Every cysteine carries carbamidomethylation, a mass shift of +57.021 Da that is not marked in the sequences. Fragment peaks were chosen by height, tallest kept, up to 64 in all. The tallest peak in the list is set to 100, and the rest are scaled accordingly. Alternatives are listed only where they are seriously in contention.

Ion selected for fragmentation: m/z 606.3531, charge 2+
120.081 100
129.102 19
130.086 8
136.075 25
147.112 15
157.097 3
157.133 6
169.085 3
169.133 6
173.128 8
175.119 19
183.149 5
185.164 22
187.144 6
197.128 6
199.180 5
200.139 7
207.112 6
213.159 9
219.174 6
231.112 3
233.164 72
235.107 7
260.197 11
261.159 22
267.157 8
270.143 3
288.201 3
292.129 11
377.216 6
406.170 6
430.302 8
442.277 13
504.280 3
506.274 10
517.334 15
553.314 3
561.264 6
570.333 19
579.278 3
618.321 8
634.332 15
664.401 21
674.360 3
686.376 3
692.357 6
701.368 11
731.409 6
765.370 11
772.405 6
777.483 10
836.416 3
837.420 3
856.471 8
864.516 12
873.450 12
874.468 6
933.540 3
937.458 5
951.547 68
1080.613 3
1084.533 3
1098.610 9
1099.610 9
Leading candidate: LFSSLFSGILK
Estimated probability: 99%
Elemental formula: C59H94N12O15
Calculated monoisotopic mass: 1210.6962 Da
Matched intensity: 56%
Cleavages seen: 9 of 10
Species: Homo sapiens
Observed mass: 1210.692 Da
Peak labels:
- y(1) +K, 147.112
- y(2) +L, 260.197
- y(4) +GI, 430.302
- y(5) +S, 517.334
- y(6) +F, 664.401
- y(7) +L, 777.483
- y(8) +S, 864.516
- y(9) +S, 951.547
- y(10) +F, 1098.610
- b(2) +LF, 261.159
- y(1)-H2O, 129.102
- y(1)-NH3, 130.086
- y(9)-H2O, 933.540
- y(10)-H2O, 1080.613
- a(2), 233.164
- internal FS-CO, 207.112
- internal FS, 235.107
- internal FSG, 292.129
- imm(F), 120.081
- y(10) 13C, 1099.610

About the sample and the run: The specimen is from Homo sapiens. Sample details: run type: fraction series; strain: HEK293; material: cells; dose: 1 mg peptide; fraction: 06. The spectra were recorded with HCD fragmentation.